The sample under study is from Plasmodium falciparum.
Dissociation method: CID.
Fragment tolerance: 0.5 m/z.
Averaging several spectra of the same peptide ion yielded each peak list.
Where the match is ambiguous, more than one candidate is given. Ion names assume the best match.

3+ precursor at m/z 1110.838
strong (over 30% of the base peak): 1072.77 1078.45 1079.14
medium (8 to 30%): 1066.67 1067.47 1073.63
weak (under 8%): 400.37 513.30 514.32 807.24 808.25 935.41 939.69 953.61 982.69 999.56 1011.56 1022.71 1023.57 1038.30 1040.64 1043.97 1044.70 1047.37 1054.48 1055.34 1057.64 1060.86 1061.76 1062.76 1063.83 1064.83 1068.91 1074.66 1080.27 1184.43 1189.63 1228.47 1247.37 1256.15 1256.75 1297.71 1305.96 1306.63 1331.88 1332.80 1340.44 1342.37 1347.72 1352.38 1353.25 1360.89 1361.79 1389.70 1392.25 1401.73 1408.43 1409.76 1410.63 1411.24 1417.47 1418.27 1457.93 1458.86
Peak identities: {"513.30": "y5", "514.32": "y5 M+1", "807.24": "y14^2", "1022.71": "y18^2", "1078.45": "prec-98^3", "1352.38": "b24^2", "1360.89": "b25-98^2", "1409.76": "b25^2"}
Candidate: NSSQHS(+79.97)VGSHSVSSQEHKKEHSTHDLPAGR [30%] / NS(+79.97)SQHSVGSHSVSSQEHKKEHSTHDLPAGR [20%] / NSS(+79.97)QHSVGSHSVSSQEHKKEHSTHDLPAGR [15%] / NSSQHSVGS(+79.97)HSVSSQEHKKEHSTHDLPAGR [10%]